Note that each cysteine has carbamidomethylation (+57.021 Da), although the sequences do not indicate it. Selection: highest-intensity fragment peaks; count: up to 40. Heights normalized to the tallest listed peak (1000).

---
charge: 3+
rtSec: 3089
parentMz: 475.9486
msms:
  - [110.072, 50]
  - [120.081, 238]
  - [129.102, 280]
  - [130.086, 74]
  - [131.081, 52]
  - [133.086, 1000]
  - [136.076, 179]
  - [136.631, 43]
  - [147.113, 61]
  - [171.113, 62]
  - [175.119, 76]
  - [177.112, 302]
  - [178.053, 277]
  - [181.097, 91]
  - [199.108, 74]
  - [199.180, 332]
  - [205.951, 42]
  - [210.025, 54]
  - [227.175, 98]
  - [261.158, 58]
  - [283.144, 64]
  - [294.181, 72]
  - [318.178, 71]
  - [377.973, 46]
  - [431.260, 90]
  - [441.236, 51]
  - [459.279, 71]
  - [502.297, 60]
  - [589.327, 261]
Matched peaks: 199.180 a2 | 129.102 y1-H2O | 589.327 y6 | 227.175 b2 | 431.260 y4 | 130.086 y1-NH3 | 318.178 y3 | 147.113 y1 | 502.297 y5 | 261.158 y2 | 131.081 y2++ | 441.236 int PTLE
Top hit: ILPTLEAVSALGNK
Match confidence: confident
Alternatives: -
Modifications: none
Chemical formula: C64H112N16O20
Theoretical neutral mass: 1424.8239 Da
Precursor error: +0.1 ppm
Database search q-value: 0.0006
Neutral mass: 1424.824 Da

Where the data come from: Sample: Xenopus laevis. Recorded for this sample: material: oocyte lysate, cross-linked, size-exclusion void-volume fractions; time: stage II oocyte. The digestion used trypsin. Run on Q Exactive.